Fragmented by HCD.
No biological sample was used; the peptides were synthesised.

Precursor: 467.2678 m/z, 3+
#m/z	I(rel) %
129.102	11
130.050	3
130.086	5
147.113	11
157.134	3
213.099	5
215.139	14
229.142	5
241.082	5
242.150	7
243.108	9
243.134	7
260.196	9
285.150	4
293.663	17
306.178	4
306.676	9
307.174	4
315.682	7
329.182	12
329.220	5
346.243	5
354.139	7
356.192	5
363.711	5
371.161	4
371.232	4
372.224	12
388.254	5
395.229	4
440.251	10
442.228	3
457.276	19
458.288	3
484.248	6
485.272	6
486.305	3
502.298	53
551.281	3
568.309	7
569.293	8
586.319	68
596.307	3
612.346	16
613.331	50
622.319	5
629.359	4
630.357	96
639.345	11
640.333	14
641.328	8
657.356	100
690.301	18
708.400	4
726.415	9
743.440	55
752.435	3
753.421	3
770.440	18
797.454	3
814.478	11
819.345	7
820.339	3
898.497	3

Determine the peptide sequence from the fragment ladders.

Charge 3+ and m/z 467.2678 put the neutral mass of the precursor at 1398.782 Da.

Beginning at water plus a proton (19.018), read the y ions from the C-terminus:
y1 147.113: +128.095 = K
y2 260.196: +113.083 = L/I
y3 388.254: +128.058 = Q
y4 502.298: +114.044 = N
y5 630.357: +128.059 = Q
y6 743.440: +113.083 = L/I
y7 814.478: +71.038 = A
Gap from the last y ion to MH+: 585.31 = residues left unassigned

b series | from N-terminus | start H+ (1.007):
b? 329.220: +328.213 = residues left unassigned
b? 457.276: +128.056 = Q
b? 586.319: +129.043 = E
b? 657.356: +71.037 = A
b? 770.440: +113.084 = L/I
b? 898.497: +128.057 = Q

Putting the steps together: <328.213>QEALQNQLK. This is not a full sequence. Leu and Ile weigh the same, so both are written L.

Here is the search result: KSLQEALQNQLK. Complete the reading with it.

- KSL: calculated 328.211, observed 328.213
Peptide mass: 1398.783 Da (calculated).

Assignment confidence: 99%
Identified fragments:
- 129.102: y1-H2O
- 130.086: y1-NH3
- 147.113: y1
- 229.142: b4 2+
- 242.150: internal LQ
- 243.108: internal QN
- 260.196: y2
- 285.150: b5-NH3 2+
- 293.663: b5 2+
- 315.682: y5 2+
- 329.182: b6 2+
- 329.220: b3
- 356.192: internal LQN
- 363.711: y6-NH3 2+
- 371.232: y3-NH3
- 372.224: y6 2+
- 388.254: y3
- 440.251: b4-NH3
- 442.228: internal LQEA
- 457.276: b4
- 484.248: internal LQNQ
- 485.272: y4-NH3
- 502.298: y4
- 568.309: b5-H2O
- 569.293: b5-NH3
- 586.319: b5
- 613.331: y5-NH3
- 629.359: a6
- 630.357: y5
- 639.345: b6-H2O
- 640.333: b6-NH3
- 657.356: b6
- 726.415: y6-NH3
- 743.440: y6
- 752.435: b7-H2O
- 770.440: b7
- 797.454: y7-NH3
- 814.478: y7
- 898.497: b8